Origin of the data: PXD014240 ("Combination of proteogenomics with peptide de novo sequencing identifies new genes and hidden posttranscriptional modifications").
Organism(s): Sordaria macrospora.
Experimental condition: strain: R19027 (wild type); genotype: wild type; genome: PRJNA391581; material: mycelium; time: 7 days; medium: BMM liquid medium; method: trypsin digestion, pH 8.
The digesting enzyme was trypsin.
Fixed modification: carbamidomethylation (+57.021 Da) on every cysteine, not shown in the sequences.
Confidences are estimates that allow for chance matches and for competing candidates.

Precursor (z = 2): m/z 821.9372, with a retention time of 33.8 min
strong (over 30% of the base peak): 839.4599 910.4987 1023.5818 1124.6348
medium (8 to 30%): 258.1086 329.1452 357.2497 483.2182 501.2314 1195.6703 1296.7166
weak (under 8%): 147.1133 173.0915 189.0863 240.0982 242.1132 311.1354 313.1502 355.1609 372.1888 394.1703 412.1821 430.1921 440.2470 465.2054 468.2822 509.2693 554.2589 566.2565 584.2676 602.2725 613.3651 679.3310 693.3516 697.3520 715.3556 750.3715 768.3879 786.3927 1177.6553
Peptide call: TSSATATLAPEQQPLK (confidence 99%)
Theoretical neutral mass: 1641.8574 Da
Mass error: +1.5 ppm
Share of listed intensity explained: 83%
From protein: CMP/dCMP-type deaminase domain-containing protein (SMACR_06827, A0A8S8ZKZ7)
Position in protein: 148-163
Protein's organism: Sordaria macrospora
Measured neutral mass: 1641.860 Da
Fragment annotation:
y(7)+ 839.46
y(8)+ 910.50
y(10)+ 1124.63
y(9)+ 1023.58
internal-PEQQ 483.22
y(11)+ 1195.67
y(3)+ 357.25
y(12)+ 1296.72
b(4)-H2O+ 329.15
b(3)-H2O+ 258.11
b(6)-H2O+ 501.23
b(8)-H2O+ 715.36
b(7)-H2O+ 602.27
y(5)+ 613.37
b(9)-H2O+ 786.39
b(5)-H2O+ 430.19
y(4)-NH3+ 468.28
internal-PEQ 355.16
y(1)+ 147.11
internal-PEQQPL 693.35
b(2)+ 189.09
internal-AT 173.09
y(11)-H2O+ 1177.66